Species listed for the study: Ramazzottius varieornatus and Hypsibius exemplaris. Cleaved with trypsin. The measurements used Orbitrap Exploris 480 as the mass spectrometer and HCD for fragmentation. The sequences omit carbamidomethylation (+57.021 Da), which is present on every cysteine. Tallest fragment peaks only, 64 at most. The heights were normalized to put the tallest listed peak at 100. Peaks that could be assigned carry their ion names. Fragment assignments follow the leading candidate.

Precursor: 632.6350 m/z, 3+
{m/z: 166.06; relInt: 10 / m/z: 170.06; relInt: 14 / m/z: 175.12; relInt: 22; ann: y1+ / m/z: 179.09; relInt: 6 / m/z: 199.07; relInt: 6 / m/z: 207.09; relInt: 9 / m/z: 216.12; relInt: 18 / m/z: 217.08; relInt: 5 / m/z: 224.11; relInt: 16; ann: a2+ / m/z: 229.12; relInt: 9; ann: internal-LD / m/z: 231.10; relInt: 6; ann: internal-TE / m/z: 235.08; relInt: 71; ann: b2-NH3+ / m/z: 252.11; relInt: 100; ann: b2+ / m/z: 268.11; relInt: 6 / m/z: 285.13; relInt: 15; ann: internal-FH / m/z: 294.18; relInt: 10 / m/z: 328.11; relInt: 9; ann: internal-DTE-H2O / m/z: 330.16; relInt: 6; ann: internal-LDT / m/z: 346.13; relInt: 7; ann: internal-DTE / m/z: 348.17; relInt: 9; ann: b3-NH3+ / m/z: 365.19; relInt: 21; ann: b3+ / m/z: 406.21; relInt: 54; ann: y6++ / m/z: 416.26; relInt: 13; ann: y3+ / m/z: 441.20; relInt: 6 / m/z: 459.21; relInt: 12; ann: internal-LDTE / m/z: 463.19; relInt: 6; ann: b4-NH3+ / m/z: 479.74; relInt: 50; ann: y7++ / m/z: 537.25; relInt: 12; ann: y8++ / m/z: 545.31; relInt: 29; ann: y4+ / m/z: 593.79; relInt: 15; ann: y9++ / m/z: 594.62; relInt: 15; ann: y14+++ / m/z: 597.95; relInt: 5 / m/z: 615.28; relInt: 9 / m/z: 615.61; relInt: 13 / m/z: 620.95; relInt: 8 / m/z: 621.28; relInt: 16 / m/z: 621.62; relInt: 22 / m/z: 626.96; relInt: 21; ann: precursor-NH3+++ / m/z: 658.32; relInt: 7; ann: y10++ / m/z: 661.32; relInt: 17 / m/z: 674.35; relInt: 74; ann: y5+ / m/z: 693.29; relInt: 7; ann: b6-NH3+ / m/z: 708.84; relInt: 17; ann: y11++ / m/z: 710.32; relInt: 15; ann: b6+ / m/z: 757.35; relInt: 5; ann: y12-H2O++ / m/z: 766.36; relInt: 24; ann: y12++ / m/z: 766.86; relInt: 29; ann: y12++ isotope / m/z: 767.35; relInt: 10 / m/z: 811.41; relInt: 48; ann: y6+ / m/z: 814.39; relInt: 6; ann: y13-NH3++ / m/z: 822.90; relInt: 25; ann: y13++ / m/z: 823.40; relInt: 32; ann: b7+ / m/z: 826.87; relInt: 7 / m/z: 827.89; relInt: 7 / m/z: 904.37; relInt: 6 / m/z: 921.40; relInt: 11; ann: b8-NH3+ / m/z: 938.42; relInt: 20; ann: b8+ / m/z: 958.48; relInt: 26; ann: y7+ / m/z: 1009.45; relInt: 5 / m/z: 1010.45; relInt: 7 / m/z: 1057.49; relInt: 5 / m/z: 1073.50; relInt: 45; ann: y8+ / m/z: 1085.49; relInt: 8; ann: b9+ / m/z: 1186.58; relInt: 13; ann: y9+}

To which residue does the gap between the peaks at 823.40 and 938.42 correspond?
They sit 115.02 apart, and that matches aspartate (D) (residue mass 115.03).

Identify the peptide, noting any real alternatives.
NHLDTEIDFHEEQIR
Match confidence: secure, 99%